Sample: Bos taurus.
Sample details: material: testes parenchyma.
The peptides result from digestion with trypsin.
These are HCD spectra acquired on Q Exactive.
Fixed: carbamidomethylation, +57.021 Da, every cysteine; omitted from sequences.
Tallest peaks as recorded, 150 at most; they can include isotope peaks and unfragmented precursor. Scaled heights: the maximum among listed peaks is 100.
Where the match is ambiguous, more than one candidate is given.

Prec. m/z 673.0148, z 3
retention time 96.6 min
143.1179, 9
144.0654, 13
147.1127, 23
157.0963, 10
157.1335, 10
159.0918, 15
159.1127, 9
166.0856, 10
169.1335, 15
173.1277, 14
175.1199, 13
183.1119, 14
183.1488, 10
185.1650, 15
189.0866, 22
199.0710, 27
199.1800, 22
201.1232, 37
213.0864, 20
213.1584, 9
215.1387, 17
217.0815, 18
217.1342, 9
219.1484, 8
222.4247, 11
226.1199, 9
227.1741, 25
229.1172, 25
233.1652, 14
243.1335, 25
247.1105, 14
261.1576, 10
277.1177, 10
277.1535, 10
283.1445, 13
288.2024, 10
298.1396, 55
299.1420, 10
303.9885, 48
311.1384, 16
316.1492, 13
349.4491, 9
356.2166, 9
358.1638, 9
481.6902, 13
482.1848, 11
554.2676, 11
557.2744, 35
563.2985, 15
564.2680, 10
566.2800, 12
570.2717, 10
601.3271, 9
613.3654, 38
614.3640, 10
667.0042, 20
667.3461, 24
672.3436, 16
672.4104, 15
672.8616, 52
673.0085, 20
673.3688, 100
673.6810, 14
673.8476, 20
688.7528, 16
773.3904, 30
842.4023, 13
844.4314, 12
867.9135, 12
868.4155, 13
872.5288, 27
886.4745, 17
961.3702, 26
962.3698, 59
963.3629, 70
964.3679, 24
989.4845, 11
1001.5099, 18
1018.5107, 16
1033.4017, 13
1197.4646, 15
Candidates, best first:
- ETVHWLLHDICPELVR, probability 90%
PTMs: only the fixed ones
Calculated monoisotopic mass: 2016.0251 Da
Precursor error: -1.3 ppm
Matched intensity: 17%
Bonds covered: 6 of 15
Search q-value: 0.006
Precursor neutral mass: 2016.023 Da
Residues whose order the peaks leave open: E1-V3, H4-H8, P12-V15
Assigned peaks: y5 613.3654, b9-H2O(2+) 557.2744, y6 773.3904, precursor-H2O(3+) 667.0042, precursor(3+) 673.0085, b2-H2O 213.0864, y8 1001.5099, y7 886.4745, imm. W 159.0918, y1 175.1199, b9(2+) 566.2800, y13(2+) 844.4314, y5 13C 614.3640